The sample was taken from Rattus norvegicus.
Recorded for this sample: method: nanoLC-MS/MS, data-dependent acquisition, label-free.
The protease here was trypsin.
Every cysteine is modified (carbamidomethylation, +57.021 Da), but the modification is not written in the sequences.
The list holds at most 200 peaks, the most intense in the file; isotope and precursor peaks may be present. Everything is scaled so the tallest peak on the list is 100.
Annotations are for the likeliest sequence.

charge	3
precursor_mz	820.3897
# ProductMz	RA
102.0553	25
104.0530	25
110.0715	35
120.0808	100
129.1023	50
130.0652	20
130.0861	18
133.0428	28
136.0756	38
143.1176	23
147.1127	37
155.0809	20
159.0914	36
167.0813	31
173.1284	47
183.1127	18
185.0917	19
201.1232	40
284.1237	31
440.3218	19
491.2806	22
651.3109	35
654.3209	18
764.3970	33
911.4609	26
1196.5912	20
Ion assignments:
102.0553,immonium E
104.0530,immonium M
120.0808,immonium F
129.1023,y1-18
130.0861,y1-17
133.0428,immonium C(cam)
147.1127,y1
155.0809,internal-GP
167.0813,internal-PS-18
173.1284,a2
183.1127,b2-18
185.0917,internal-PS
201.1232,b2
284.1237,internal-EGP
491.2806,y5
651.3109,y6
764.3970,y7
911.4609,y8
1196.5912,y11
Proposed peptides:
1. VTLSCAGGMSLEGPSTFLCGSSLK	0.90
Elemental formula: C103H171N27O36S3
Theoretical neutral mass: 2458.1542 Da
Bond coverage: 7 of 23
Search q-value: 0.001
Precursor neutral mass: 2458.147 Da
Order not fixed by the main ion series: V1-T2, L3-G13, P14-T16, G20-L23